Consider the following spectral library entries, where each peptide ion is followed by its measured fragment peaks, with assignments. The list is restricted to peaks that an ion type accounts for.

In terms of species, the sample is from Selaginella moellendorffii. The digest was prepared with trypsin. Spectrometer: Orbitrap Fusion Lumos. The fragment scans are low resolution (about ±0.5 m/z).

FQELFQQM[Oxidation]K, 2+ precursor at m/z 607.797
<pre>
mz: 939.65 | i: 100 | assignment: y7
mz: 697.49 | i: 46 | assignment: y5
mz: 940.65 | i: 44 | assignment: y7+i
mz: 810.61 | i: 40 | assignment: y6
mz: 599.17 | i: 25 | assignment: p-18^2
mz: 405.31 | i: 22 | assignment: b3
mz: 276.18 | i: 21 | assignment: b2
mz: 550.38 | i: 19 | assignment: y4
mz: 518.39 | i: 19 | assignment: b4
mz: 698.49 | i: 17 | assignment: y5+i
mz: 811.62 | i: 15 | assignment: y6+i
mz: 665.47 | i: 11 | assignment: b5
mz: 793.57 | i: 9 | assignment: b6
mz: 534.49 | i: 9 | assignment: y8^2
mz: 422.32 | i: 8 | assignment: y3
mz: 1068.72 | i: 7 | assignment: b8
mz: 259.15 | i: 7 | assignment: b2-17
mz: 404.35 | i: 6 | assignment: y3-18
mz: 551.31 | i: 5 | assignment: y4+i
mz: 533.45 | i: 5 | assignment: y4-17
mz: 519.38 | i: 4 | assignment: b4+i
mz: 406.31 | i: 4 | assignment: b3+i
mz: 1069.65 | i: 4 | assignment: b8+i
mz: 501.32 | i: 4 | assignment: b4-17
mz: 666.51 | i: 3 | assignment: b5+i
mz: 776.59 | i: 3 | assignment: b6-17
mz: 490.40 | i: 3 | assignment: a4
mz: 532.43 | i: 3 | assignment: y4-18
mz: 794.53 | i: 3 | assignment: b6+i
mz: 294.29 | i: 3 | assignment: y2
mz: 388.29 | i: 2 | assignment: b3-17
mz: 502.41 | i: 2 | assignment: b4-17+i
mz: 423.40 | i: 2 | assignment: y3+i
</pre>
Match confidence: very high